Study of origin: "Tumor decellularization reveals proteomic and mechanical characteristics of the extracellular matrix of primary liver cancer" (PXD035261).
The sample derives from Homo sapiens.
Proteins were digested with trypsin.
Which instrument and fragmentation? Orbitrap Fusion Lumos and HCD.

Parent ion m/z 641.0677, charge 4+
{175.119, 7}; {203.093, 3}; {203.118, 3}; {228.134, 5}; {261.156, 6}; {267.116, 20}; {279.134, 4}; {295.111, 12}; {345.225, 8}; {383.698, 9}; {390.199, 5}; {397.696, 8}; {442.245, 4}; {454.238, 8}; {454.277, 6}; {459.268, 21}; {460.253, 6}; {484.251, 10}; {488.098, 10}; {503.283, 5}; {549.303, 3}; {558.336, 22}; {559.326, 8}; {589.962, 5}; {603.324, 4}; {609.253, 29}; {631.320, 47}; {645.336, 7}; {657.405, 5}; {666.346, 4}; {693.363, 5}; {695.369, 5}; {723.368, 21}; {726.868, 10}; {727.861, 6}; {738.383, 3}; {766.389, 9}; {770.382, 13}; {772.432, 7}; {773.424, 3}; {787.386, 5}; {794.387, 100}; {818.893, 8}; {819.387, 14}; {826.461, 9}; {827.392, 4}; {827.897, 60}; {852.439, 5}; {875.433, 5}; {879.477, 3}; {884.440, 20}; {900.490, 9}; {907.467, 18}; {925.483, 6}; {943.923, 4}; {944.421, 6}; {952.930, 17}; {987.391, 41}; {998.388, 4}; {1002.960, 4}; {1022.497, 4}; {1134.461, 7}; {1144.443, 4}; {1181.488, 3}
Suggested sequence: TRPEFYLN[+0.9840]SYM[+15.9949]NKQDVVNAVR
Assignment confidence: 0.99
Molecular formula: C112H173N31O36S | Precursor mass error: +1.4 ppm | Intensity explained: 64% | Bonds covered: 14 of 20 | Protein: Collagen alpha-3(VI) chain (COL6A3, P12111) | Residues: 1076-1096 | Protein's organism: Homo sapiens | Precursor neutral mass: 2560.242 Da
Fragment matches: b6 794.387, y14++ 827.897, b5 631.320, y5 558.336, y4 459.268, y15++ 884.440, b7 907.467, b15++ 952.930, y14-NH3++ 819.387, y13++ 770.382, y12++ 726.868, b4 484.251, a6 766.389, y8 900.490, b6++ 397.696, b7++ 454.238, y3 345.225, y14-H2O++ 818.893, y11++ 645.336, y1 175.119, y7 772.432, b15-NH3++ 944.421, y15+++ 589.962, y15-H2O++ 875.433, y6 657.405, y15-CH4SO++ 852.439, b15-H2O++ 943.923, b8 1022.497, a5 603.324, y4-NH3 442.245, a7 879.477, y13-CH4SO++ 738.383